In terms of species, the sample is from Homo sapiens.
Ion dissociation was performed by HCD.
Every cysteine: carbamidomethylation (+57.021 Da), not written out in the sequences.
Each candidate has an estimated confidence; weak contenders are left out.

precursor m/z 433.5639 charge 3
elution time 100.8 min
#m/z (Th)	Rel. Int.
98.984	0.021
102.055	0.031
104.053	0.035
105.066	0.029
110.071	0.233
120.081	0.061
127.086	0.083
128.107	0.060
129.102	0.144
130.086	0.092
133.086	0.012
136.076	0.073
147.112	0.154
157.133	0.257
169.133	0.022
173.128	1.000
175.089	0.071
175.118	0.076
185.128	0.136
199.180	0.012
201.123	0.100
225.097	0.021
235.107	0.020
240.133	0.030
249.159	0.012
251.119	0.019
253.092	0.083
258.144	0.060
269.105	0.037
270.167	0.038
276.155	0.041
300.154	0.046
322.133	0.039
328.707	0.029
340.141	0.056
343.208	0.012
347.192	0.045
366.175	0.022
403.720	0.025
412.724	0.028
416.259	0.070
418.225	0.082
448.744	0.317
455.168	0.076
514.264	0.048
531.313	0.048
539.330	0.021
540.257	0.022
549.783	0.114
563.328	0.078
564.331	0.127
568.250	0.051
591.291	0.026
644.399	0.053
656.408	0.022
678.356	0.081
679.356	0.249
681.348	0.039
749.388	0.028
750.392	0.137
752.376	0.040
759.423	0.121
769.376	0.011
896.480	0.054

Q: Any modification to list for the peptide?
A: The answer is no.

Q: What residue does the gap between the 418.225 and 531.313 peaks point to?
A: It works out to 113.088, which fits leucine or isoleucine (L/I) (residue mass 113.084).

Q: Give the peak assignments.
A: Imm-E (102.055) | Imm-M (104.053) | Imm-H (110.071) | y1-H2O (129.102) | y1-NH3 (130.086) | y1 (147.112) | internal-IA-CO (157.133) | a2 (173.128) | internal-IA (185.128) | b2 (201.123) | internal-HD-CO (225.097) | internal-HD (253.092) | y2-H2O (258.144) | internal-MH (269.105) | y2 (276.155) | internal-AMH (340.141) | y3 (347.192) | internal-HDI (366.175) | y4 (418.225) | y8^2 (448.744) | internal-AMHD (455.168) | y9^2 (514.264) | y5 (531.313) | b5 (540.257) | y10^2 (549.783) | y6 (644.399) | y7 (759.423) | y8 (896.480)

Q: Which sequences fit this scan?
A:
  SIAMHDIIAAEK (99%)